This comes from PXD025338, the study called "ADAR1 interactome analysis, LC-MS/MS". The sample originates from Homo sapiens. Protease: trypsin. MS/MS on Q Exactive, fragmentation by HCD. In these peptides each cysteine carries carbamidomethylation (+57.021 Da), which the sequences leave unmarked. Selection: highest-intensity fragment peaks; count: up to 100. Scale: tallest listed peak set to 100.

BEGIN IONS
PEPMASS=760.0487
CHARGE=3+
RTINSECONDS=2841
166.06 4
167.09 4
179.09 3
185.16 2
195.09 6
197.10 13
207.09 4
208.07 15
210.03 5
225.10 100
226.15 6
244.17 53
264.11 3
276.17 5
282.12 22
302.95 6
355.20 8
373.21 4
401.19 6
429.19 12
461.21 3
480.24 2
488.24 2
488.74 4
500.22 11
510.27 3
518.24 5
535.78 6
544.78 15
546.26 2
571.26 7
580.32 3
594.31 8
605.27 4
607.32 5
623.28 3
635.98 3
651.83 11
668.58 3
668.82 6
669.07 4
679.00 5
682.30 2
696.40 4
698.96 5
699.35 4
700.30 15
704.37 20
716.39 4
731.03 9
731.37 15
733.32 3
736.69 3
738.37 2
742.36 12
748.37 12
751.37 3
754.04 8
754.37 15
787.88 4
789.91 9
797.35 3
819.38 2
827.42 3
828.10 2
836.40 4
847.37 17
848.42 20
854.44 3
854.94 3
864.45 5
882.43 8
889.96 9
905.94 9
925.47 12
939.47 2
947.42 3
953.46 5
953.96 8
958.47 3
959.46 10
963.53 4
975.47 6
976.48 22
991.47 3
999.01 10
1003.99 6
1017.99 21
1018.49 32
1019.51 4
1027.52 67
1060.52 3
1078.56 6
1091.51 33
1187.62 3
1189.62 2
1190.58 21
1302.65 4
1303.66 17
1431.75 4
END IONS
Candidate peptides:
#1 SHGFAAEFKLVDQSGPPHEPK (0.99)
Modified residues: none | Monoisotopic mass: 2277.1178 Da | Error: +2.8 ppm | Cleavages seen: 18 of 20 | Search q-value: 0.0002 | Source protein: Double-stranded RNA-specific adenosine deaminase (ADAR, P55265) | Protein positions: 737-757 | Precursor neutral mass: 2277.124 Da | Order not shown by the fragments: S14-G15, P20-K21
Fragment ions: 244.17 y2 +PK | 373.21 y3 +E | 510.27 y4 +H | 607.32 y5 +P | 704.37 y6 +P | 848.42 y8 +SG | 976.48 y9 +Q | 488.74 y9^2 | 1091.51 y10 +D | 546.26 y10^2 | 1190.58 y11 +V | 1303.66 y12 +L | 1431.75 y13 +K | 789.91 y14^2 +F | 854.44 y15^2 +E | 889.96 y16^2 +A | 925.47 y17^2 +A | 999.01 y18^2 +F | 1027.52 y19^2 +G | 731.03 y20^3 +H | 225.10 b2 +SH | 282.12 b3 +G | 429.19 b4 +F | 500.22 b5 +A | 571.26 b6 +A | 700.30 b7 +E | 847.37 b8 +F | 975.47 b9 +K | 488.24 b9^2 | 544.78 b10^2 +L | 1187.62 b11 +V | 594.31 b11^2 | 1302.65 b12 +D | 651.83 b12^2 | 787.88 b15^2 +QSG | 836.40 b16^2 +P | 953.46 b18^2 +PH | 1017.99 b19^2 +E | 226.15 y2-H2O | 355.20 y3-H2O | 958.47 y9-H2O | 959.46 y9-NH3 | 480.24 y9-NH3^2 | 207.09 b2-H2O | 264.11 b3-H2O | 682.30 b7-H2O | 535.78 b10-H2O^2 | 197.10 a2 | 401.19 a4 | 819.38 a8 | 754.04 parent-H2O^3 | 754.37 parent-NH3^3 | 167.09 int HG-CO | 195.09 int HG | 276.17 int FK | 461.21 int PPHE | 731.37 y20^3 M+1 | 854.94 y15^2 M+1 | 953.96 b18^2 M+1 | 1018.49 b19^2 M+1